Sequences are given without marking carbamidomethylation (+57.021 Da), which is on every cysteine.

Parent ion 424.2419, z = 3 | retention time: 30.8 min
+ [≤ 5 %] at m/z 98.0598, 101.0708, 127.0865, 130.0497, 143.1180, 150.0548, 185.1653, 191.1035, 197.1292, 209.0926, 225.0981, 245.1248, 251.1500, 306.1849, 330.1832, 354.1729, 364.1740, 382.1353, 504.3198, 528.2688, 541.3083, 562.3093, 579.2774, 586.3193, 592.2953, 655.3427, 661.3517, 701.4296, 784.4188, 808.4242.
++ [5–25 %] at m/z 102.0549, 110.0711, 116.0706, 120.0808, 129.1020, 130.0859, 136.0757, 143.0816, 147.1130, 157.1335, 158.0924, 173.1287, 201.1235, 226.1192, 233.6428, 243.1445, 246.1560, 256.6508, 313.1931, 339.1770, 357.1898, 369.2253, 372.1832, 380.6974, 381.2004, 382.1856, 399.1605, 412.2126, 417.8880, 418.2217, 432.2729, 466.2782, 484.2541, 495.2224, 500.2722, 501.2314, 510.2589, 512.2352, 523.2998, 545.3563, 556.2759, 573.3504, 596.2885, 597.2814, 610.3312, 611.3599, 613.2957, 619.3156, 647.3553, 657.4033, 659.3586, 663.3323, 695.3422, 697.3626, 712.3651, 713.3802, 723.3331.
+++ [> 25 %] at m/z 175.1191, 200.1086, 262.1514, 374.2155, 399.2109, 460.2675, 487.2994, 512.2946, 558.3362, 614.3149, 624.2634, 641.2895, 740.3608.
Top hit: NKEELVALQAR, 0.99
Monoisotopic mass: 1269.7041 Da | Error: -0.2 ppm | Matched intensity: 30% | Cleavages seen: 9 of 10 | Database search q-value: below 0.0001 | From protein: FAD-binding PCMH-type domain-containing protein (KIW84_062705, A0A9D4W5V4) | Protein's organism: Pisum sativum | Order not shown by the fragments: N1-K2
Ion assignments:
  175.12 y1
  246.16 y2
  374.22 y3
  487.30 y4
  558.34 y5
  657.40 y6
  243.14 b2
  372.18 b3
  501.23 b4
  614.31 b5
  713.38 b6
  357.19 b6^2
  784.42 b7
  158.09 y1-NH3
  541.31 y5-NH3
  226.12 b2-NH3
  354.17 b3-H2O
  597.28 b5-NH3
  586.32 a5
  500.27 int. KEEL
  101.07 imm(Q)
  102.05 imm(E)

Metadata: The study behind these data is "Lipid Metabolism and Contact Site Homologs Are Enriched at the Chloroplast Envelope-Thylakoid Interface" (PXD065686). Source organism: Lathyrus oleraceus. Protease: trypsin. The instrument used was Orbitrap Eclipse.